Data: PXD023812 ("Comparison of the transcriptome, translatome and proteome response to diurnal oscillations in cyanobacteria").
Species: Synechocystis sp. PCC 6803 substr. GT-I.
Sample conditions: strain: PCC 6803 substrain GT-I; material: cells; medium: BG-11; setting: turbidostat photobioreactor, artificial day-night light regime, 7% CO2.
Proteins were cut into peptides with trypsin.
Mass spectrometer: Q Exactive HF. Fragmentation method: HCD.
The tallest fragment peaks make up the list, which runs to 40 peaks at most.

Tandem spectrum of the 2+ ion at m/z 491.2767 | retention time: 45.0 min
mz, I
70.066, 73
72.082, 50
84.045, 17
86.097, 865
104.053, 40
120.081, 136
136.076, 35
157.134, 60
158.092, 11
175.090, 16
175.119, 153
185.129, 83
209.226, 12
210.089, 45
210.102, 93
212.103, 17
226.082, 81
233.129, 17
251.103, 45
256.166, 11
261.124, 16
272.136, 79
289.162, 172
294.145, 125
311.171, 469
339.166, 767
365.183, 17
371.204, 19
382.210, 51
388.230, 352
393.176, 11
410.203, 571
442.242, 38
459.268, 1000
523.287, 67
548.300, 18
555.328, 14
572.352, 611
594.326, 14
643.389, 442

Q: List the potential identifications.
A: [Gln->pyro-Glu]-QNIALAVNR
Posterior probability: 0.99

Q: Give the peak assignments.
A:
immonium V 72.082
a1 84.045
immonium L/I 86.097
int(IA-CO) 157.134
y1-NH3 158.092
y1 175.119
int(IA) 185.129
b2 226.082
int(ALA) 256.166
y2-NH3 272.136
y2 289.162
a3 311.171
b3 339.166
y3-NH3 371.204
a4 382.210
y3 388.230
b4-NH3 393.176
b4 410.203
y4-NH3 442.242
y4 459.268
b5 523.287
y5-NH3 555.328
y5 572.352
b6 594.326
y6 643.389

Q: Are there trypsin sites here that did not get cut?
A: No missed sites.